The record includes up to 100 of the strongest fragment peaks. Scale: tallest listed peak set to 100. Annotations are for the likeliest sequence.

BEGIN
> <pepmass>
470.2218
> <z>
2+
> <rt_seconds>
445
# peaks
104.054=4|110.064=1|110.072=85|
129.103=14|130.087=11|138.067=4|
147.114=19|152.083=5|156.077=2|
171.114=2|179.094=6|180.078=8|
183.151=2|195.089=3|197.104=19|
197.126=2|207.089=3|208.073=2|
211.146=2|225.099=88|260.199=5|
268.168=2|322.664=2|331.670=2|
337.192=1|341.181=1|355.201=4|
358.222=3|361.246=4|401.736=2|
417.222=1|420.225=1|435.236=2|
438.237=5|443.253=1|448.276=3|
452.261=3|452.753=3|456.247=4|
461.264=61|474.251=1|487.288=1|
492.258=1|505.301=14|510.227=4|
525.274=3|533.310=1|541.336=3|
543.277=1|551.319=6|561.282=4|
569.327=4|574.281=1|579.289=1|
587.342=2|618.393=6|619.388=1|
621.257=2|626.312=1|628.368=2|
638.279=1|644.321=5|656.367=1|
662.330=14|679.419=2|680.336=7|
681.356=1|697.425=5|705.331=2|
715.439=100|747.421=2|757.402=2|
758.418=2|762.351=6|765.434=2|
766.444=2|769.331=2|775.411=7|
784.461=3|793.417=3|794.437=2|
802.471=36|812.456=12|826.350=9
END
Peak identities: 147.114: y1 +K, 510.227: y4 +TM(+15.99)D, 638.279: y5 +Q, 769.331: y6 +M, 826.350: y7 +G, 171.114: b2 +LG, 129.103: y1-H2O, 130.087: y1-NH3, 621.257: y5-NH3, 705.331: y6-CH4SO, 762.351: y7-CH4SO, 104.054: M immonium
Rank 1: LGMQTM(+15.99)DK
Posterior probability: 90%
Not ruled out: n/a
PTMs: oxidation on M6 | Calculated mass: 938.4201 Da | Bond coverage: 5 of 7 | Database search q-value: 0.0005 | Protein match: Twitching mobility protein (DEACI_1537, A0A8S0WP09) | Measured neutral mass: 938.429 Da | Order taken from the database: T5-D7
Probably mixed in: HSPIGSTLK (2+), giving 225.099: b2, 260.199: y2, 361.246: y3, 435.236: b4, 492.258: b5, 505.301: y5, 579.289: b6, 715.439: y7, 802.471: y8

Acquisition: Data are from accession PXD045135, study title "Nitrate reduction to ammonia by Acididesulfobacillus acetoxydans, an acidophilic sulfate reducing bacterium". Species sampled: Acididesulfobacillus acetoxydans. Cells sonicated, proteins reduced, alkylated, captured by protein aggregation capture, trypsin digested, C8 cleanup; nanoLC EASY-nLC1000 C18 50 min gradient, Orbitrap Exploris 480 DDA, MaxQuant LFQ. Digestion: trypsin. Measured on Orbitrap Exploris 480 (HCD).